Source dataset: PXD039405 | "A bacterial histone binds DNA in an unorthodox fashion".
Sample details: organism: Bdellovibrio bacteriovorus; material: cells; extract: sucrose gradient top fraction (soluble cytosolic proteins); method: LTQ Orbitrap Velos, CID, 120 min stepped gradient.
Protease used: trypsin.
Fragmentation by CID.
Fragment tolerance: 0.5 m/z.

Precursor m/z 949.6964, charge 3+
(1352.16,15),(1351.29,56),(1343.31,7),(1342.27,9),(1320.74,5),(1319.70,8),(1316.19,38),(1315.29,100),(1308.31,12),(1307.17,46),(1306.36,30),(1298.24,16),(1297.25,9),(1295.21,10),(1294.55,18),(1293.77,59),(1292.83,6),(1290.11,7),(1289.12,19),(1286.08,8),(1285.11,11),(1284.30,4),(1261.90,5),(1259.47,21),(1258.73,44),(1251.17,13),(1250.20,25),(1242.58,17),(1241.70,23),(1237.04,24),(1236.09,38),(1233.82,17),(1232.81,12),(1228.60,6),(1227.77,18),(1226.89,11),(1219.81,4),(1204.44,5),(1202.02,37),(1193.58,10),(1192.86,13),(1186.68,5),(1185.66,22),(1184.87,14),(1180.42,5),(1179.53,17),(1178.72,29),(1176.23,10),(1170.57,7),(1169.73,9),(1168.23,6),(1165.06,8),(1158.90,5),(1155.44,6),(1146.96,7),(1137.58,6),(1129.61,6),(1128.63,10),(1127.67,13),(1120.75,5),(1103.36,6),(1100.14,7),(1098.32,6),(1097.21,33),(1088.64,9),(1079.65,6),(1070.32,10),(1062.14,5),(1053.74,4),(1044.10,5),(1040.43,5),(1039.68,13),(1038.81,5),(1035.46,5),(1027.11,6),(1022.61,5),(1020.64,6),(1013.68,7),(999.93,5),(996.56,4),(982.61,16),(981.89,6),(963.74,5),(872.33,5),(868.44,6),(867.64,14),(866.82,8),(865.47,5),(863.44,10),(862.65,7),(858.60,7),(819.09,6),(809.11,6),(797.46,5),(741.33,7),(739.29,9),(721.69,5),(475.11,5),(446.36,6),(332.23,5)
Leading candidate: AM[Oxidation]LNGEEYAHLKDEDDDDDYDDNE, very strong
Modified residues: oxidation on M2
Elemental formula: C115H163N29O54S
Share of listed intensity explained: 26%
Backbone bonds with an ion: 11 of 23
Source protein: Integration host factor subunit alpha (ihfA, Q6MMJ0)
Protein positions: 87-110
Taxon: Bdellovibrio bacteriovorus
Order taken from the database: A1-M2, G5-E7, Y8-D15, N23-E24
Peak identities: 332.23 is b3 | 446.36 is b4 | 866.82 is b15++ | 981.89 is b17++ | 1039.68 is b18++ | 1044.10 is y17++ | 1097.21 is b19++ | 1178.72 is b20++ | 1236.09 is b21++ | 1258.73 is y21++ | 1293.77 is b22++ | 1315.29 is y22++